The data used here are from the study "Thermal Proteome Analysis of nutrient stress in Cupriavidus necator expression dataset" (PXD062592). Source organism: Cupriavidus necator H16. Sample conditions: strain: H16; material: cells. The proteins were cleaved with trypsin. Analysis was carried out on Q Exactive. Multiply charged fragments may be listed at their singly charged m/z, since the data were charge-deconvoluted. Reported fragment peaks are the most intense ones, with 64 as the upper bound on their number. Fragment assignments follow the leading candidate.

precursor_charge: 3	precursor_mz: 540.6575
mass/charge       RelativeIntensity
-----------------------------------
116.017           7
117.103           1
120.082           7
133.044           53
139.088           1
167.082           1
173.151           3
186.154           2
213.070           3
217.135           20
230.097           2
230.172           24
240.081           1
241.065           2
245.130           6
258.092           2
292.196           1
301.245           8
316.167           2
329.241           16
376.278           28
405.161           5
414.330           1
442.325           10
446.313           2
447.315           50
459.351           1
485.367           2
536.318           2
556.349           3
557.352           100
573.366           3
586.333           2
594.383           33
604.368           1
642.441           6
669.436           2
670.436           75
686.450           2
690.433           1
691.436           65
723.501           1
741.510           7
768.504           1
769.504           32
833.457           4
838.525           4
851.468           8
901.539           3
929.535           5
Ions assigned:
376.28 y(1)
447.32 y(2)
594.38 y(3)
691.44 y(4)
851.47 y(5)
329.24 b(1)
442.33 b(2)
557.35 b(3)
670.44 b(4)
769.50 b(5)
929.54 b(6)
301.25 a(1)
414.33 a(2)
642.44 a(4)
741.51 a(5)
901.54 a(6)
217.14 internal PF-CO
230.10 internal C(cam)P-CO
245.13 internal PF
258.09 internal C(cam)P
316.17 internal PFA
405.16 internal C(cam)PF
120.08 imm F
133.04 imm C(cam)
230.17 cleaved tag
Rank 1: (tmt)-VIDLVC(cam)PFAK(tmt)
Confidence: 99%
Chemical formula: C70[13C]8H128N14[15N]2O18S
Calculated monoisotopic mass: 1618.9522 Da
Error: -1.0 ppm
Cleavages seen: 9 of 9
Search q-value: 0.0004